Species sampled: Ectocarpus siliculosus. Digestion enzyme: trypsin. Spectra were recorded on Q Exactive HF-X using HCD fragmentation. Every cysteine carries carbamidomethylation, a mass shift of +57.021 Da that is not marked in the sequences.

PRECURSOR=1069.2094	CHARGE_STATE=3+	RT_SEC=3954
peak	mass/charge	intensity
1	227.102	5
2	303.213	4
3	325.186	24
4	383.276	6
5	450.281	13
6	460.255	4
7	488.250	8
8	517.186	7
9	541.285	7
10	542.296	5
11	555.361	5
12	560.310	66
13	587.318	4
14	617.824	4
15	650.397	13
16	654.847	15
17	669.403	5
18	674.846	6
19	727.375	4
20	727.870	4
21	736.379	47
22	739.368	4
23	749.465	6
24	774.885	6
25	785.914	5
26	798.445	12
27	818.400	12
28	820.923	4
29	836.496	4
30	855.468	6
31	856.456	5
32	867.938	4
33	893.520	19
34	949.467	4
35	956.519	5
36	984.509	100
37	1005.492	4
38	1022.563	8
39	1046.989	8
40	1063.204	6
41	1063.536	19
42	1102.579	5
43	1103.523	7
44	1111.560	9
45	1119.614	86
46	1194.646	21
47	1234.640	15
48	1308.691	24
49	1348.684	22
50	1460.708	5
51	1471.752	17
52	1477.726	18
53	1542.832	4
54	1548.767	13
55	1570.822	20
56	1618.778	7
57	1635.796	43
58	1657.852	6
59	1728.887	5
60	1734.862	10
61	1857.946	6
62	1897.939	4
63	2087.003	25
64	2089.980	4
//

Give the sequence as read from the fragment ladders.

A precursor at m/z 1069.2094 with charge 3+ means a neutral mass of 3204.606 Da.

y series (read from the C-terminus; start 19.018, water plus a proton):
y2 303.213: +284.195 = a gap that fits K + R (order open)
y3 450.281: +147.068 = F
y5 650.397: +200.116 = a gap that fits L/I + S, or T + V (order open)
y6 749.465: +99.068 = V
y7 836.496: +87.031 = S
y8 893.520: +57.024 = G
y9 1022.563: +129.043 = E
y10 1119.614: +97.051 = P
y11 1234.640: +115.026 = D
y12 1348.684: +114.044 = N
y13 1477.726: +129.042 = E
y14 1548.767: +71.041 = A
y15 1635.796: +87.029 = S
y16 1734.862: +99.066 = V
y17 1897.939: +163.077 = Y
Final y -> MH+: 1307.67 = a gap, left open

b ladder, starting at 1.007 for a proton, read from the N-terminus:
b? 383.276: +382.269 = a gap, left open
b? 555.361: +172.085 = a gap that fits A + T (order open)
b? 669.403: +114.042 = N
b? 798.445: +129.042 = E
b? 855.468: +57.023 = G
b? 984.509: +129.041 = E
b? 1194.646: +210.137 = a gap that fits L/I + P (order open)
b? 1308.691: +114.045 = N
b? 1471.752: +163.061 = Y
b? 1570.822: +99.070 = V
b? 1657.852: +87.030 = S
b? 1728.887: +71.035 = A
b? 1857.946: +129.059 = E
b? 2087.003: +229.057 = a gap that fits D + N (order open)

Result: [gap 382.269][gap 172.085]NEGE[gap 210.137]NYVSAENDPEGSV[gap 200.116]F[gap 284.195], incomplete where a mass is shown.

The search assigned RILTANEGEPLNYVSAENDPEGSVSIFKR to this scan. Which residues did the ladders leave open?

Gap 382.269 -> RIL (382.269)
Gap 172.085 -> TA (172.085)
Gap 210.137 -> PL (210.137)
Gap 200.116 -> SI (200.116)
Gap 284.195 -> KR (284.196)
Peptide mass: 3204.605 Da (calculated).

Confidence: confident, 99%
Peaks accounted for: 227.10 internal EP, 303.21 y2, 325.19 internal PLN, 383.28 b3, 450.28 y3, 488.25 internal PLNY, 541.29 b10^2+, 555.36 b5, 560.31 y10^2+, 587.32 internal PLNYV, 617.82 y11^2+, 650.40 y5, 654.85 b12^2+, 669.40 b6, 674.85 y12^2+, 727.38 b13-H2O^2+, 727.87 b13-NH3^2+, 736.38 b13^2+, 739.37 y13^2+, 749.47 y6, 774.89 y14^2+, 785.91 b14^2+, 798.45 b7, 818.40 y15^2+, 820.92 b15-NH3^2+, 836.50 y7, 855.47 b8, 867.94 y16^2+, 893.52 y8, 949.47 y17^2+, 956.52 a9, 984.51 b9, 1022.56 y9, 1063.20 p-H2O^3+, 1063.54 p-NH3^3+, 1102.58 y10-NH3, 1111.56 y20^2+, 1119.61 y10, 1194.65 b11, 1234.64 y11, 1308.69 b12, 1348.68 y12, 1460.71 y13-NH3, 1471.75 b13, 1477.73 y13, 1542.83 a14, 1548.77 y14, 1570.82 b14, 1618.78 y15-NH3, 1635.80 y15, 1657.85 b15, 1728.89 b16, 1734.86 y16, 1857.95 b17, 1897.94 y17, 2087.00 b19